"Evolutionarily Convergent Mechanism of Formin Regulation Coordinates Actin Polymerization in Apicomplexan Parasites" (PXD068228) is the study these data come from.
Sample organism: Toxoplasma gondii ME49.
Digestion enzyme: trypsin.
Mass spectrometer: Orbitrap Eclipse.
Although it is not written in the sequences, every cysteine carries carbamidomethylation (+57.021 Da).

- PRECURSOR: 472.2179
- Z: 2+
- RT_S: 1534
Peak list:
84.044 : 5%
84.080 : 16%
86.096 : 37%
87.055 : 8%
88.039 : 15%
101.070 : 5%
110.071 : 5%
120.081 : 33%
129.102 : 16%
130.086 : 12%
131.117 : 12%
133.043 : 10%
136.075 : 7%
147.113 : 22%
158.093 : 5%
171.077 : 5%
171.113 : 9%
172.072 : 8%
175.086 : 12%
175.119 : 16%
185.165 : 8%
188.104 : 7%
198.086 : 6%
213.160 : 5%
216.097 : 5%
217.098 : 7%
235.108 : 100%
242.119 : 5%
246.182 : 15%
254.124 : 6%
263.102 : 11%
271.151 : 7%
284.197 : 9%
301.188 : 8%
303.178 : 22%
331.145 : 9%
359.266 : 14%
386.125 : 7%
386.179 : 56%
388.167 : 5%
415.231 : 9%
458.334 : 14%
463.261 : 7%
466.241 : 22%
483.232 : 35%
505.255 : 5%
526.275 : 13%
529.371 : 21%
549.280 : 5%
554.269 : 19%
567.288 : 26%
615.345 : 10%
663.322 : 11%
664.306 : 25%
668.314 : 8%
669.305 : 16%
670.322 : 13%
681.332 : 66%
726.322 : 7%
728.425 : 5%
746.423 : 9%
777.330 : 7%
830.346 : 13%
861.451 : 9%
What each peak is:
175.119 y1 +R
303.178 y3 +GA
466.241 y4 +Y
567.288 y5 +T
681.332 y6 +N
263.102 b2 +DF
158.093 y1-NH3
549.280 y5-H2O
663.322 y6-H2O
664.306 y6-NH3
88.039 a1
235.108 a2
87.055 immonium N
120.081 immonium F
136.075 immonium Y
Leading candidate: DFNTYGAR (very high, 99%)
PTMs: none; Precursor error: +1.8 ppm; Backbone bonds with an ion: 5 of 7; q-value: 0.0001; From protein: aconitate hydratase (TGME49_226730, A0A125YJV5); Protein's organism: Toxoplasma gondii; Order not shown by the fragments: D1-F2, G6-A7
Probable second peptide in the scan: NRDPADGCAVLVK/3 at m/z 472.24, with y1 147.113, y2 246.182, b2 271.151, y3 359.266, b3 386.179, y4 458.334, b4 483.232, y5 529.371, b5 554.269, b7 726.322, y7 746.423, y8 861.451